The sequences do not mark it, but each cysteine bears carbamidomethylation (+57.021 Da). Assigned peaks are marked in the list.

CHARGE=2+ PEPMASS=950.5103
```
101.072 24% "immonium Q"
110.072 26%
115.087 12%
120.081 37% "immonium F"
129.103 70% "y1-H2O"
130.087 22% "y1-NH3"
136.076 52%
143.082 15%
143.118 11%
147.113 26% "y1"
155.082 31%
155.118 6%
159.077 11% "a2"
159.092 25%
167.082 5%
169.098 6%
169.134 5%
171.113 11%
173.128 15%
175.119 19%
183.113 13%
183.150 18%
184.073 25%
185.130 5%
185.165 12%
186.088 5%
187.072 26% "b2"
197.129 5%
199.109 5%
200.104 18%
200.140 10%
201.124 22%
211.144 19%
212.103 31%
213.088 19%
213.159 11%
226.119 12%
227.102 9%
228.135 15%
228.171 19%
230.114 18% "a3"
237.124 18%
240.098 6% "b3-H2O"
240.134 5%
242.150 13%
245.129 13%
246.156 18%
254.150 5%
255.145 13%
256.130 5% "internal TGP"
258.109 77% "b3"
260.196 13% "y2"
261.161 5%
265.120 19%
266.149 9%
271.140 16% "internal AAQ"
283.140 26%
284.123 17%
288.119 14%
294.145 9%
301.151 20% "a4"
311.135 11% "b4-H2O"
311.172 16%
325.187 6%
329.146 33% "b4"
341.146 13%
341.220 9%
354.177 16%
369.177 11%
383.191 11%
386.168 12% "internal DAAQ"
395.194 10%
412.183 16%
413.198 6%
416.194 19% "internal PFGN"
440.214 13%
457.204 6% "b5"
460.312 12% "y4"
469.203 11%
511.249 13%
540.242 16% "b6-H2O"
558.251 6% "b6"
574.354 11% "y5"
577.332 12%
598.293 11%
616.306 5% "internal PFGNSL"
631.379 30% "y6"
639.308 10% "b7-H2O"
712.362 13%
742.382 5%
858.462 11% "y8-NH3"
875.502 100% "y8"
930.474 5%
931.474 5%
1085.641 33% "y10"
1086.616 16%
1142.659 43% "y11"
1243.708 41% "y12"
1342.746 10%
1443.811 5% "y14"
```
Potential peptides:
  ADAAQTVTGPLPFGNSLLK, probability 99%
Mods: none; Calculated mass: 1899.0102 Da; Matched intensity: 46%; Cleavages seen: 14 of 18; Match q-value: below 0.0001; Protein: Hercynylcysteine sulfoxide lyase (egt-2, A7UX13); Protein positions: 14-32; Protein's organism: Neurospora crassa; Residues whose order the peaks leave open: A1-D2, P10-L11, P12-F13, S16-L17

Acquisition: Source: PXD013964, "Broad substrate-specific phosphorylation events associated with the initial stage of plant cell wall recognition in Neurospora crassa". The sample is from Neurospora crassa. Proteins were digested with trypsin. What were the spectra measured on? Q Exactive.